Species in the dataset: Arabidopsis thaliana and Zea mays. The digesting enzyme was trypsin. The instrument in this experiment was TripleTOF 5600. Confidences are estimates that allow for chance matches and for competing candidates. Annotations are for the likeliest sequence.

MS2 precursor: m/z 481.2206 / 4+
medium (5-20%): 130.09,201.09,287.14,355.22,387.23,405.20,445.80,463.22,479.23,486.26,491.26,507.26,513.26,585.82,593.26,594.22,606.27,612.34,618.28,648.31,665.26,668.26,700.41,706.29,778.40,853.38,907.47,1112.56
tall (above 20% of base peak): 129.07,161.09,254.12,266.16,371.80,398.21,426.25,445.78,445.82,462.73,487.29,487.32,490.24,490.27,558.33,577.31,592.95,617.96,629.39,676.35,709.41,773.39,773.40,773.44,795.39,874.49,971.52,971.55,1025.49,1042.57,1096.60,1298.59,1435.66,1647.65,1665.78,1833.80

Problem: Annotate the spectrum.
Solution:
m/z 1833.80: y16-NH3
m/z 1435.66: y12
m/z 1298.59: y11
m/z 795.39: y6
m/z 129.07: b2
m/z 398.21: y6 2+
m/z 1665.78: y14
m/z 1025.49: y8
m/z 462.73: y7 2+
m/z 606.27: b6-H2O
m/z 648.31: y5
m/z 479.23: y12 3+
m/z 1112.56: y9
m/z 513.26: y8 2+
m/z 778.40: y6-NH3
m/z 130.09: y1-NH3

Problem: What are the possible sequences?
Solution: AGQETHDASTEFDRTEK
Estimated probability: 99%
Runners-up: n/a